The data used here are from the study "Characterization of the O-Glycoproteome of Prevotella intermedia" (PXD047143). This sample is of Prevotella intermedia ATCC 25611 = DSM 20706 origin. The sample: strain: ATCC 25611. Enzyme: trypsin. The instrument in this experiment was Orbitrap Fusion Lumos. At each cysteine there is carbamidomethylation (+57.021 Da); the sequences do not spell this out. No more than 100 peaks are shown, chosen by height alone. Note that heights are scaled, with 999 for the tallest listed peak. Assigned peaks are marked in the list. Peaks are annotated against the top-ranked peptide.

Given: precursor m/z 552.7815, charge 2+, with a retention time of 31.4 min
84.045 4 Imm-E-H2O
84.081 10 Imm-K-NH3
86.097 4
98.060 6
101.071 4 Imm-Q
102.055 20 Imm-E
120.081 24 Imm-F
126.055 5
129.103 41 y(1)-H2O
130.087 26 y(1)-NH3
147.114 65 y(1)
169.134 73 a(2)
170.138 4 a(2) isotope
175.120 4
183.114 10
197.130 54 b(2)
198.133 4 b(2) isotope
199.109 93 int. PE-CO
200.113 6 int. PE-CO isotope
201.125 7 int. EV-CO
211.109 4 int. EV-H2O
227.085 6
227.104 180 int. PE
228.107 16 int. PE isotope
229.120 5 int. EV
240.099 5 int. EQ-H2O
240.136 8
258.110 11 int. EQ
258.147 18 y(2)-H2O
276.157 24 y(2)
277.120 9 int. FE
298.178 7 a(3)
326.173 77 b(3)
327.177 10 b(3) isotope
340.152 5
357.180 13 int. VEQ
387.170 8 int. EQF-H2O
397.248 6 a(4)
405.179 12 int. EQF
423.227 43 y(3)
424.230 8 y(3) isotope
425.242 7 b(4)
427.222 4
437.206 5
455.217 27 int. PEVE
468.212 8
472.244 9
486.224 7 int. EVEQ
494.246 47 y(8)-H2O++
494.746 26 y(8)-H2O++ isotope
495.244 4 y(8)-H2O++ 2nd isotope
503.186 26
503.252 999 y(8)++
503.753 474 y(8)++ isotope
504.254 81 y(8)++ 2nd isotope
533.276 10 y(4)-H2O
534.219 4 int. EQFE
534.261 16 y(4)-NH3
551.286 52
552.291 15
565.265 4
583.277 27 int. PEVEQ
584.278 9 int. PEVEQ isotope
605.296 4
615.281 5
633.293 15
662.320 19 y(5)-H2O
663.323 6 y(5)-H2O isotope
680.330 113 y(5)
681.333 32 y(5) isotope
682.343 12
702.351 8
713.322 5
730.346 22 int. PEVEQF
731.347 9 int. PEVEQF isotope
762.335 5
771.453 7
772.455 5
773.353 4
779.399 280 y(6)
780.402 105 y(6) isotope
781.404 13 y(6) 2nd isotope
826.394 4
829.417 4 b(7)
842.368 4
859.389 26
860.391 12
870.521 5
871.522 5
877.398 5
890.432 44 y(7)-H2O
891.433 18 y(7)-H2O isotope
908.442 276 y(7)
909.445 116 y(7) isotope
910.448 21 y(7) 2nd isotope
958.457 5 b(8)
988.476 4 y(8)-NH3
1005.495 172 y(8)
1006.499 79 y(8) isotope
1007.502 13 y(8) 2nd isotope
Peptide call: VPEVEQFEK
Posterior probability: 99%
Modified residues: none | Share of listed intensity explained: 93% | Precursor neutral mass: 1103.548 Da